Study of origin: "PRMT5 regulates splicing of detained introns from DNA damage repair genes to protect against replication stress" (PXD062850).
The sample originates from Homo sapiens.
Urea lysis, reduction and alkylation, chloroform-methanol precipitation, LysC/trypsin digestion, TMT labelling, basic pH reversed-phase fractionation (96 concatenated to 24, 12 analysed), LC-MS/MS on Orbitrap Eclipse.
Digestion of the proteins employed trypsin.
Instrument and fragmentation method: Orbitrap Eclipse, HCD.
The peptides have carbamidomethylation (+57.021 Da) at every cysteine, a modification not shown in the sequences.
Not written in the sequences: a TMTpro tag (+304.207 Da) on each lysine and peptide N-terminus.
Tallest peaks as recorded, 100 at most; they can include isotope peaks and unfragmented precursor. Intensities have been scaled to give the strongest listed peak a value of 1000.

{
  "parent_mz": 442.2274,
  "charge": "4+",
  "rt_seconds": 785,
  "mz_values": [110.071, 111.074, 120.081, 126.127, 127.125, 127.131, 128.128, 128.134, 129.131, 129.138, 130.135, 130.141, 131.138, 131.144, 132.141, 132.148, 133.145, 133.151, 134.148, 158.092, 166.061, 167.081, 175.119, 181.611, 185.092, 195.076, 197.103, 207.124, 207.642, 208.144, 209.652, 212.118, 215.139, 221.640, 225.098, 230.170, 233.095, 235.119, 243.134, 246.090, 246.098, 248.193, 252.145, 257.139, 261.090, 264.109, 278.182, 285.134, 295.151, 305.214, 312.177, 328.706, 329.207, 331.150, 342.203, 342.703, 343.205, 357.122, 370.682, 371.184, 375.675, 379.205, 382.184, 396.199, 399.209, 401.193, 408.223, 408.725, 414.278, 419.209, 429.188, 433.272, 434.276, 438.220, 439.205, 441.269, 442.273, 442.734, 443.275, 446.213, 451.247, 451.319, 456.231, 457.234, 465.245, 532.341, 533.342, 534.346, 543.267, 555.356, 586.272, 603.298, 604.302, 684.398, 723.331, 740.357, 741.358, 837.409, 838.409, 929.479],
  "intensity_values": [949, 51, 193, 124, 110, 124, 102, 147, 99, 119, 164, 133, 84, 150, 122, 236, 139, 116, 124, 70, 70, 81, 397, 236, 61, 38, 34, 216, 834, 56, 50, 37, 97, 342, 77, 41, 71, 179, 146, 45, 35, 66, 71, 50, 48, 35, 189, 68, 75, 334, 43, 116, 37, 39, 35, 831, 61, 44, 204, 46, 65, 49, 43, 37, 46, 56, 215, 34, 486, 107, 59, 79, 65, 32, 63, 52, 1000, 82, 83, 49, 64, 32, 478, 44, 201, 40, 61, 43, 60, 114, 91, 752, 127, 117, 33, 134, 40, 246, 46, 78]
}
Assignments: 110.071 is H immonium; 111.074 is H immonium isotope; 120.081 is F immonium; 126.127 is reporter ion; 127.125 is reporter ion; 127.131 is reporter ion; 128.128 is reporter ion; 128.134 is reporter ion; 129.131 is reporter ion; 129.138 is reporter ion; 130.135 is reporter ion; 130.141 is reporter ion; 131.138 is reporter ion; 131.144 is reporter ion; 132.141 is reporter ion; 132.148 is reporter ion; 133.145 is reporter ion; 133.151 is reporter ion; 134.148 is reporter ion; 158.092 is y1-NH3; 175.119 is y1; 197.103 is SH-CO internal; 207.124 is PH-CO internal; 215.139 is LE-CO internal; 221.640 is b1++; 225.098 is SH internal; 233.095 is EM-CO internal; 235.119 is PH internal; 243.134 is LE internal; 246.090 is MN internal; 257.139 is HF-CO internal; 261.090 is EM internal; 278.182 is b2++; 285.134 is HF internal; 295.151 is y2-NH3; 305.214 is tag ion; 312.177 is y2; 342.703 is b3++; 343.205 is b3++ isotope; 370.682 is y6++; 371.184 is y6++ isotope; 382.184 is y3-NH3; 399.209 is y3; 408.223 is b4++; 408.725 is b4++ isotope; 414.278 is a1; 419.209 is y7++; 429.188 is HFGS internal; 438.220 is y4-H2O; 439.205 is y4-NH3; 456.231 is y4; 457.234 is y4 isotope; 465.245 is b5++; 555.356 is b2; 586.272 is y5-NH3; 603.298 is y5; 604.302 is y5 isotope; 684.398 is b3; 723.331 is y6-NH3; 740.357 is y6; 741.358 is y6 isotope; 837.409 is y7; 838.409 is y7 isotope; 929.479 is b5
Peptide matches:
1. HLEMNPHFGSHR [confident]
Mods: only the fixed ones; Chemical formula: C71[13C]7H117N23[15N]2O20S; Intensity explained: 73%; Cleavages seen: 11 of 11; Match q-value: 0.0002; Source protein: ATP-dependent RNA helicase A (DHX9, Q08211); Residues: 669-680; Organism: Homo sapiens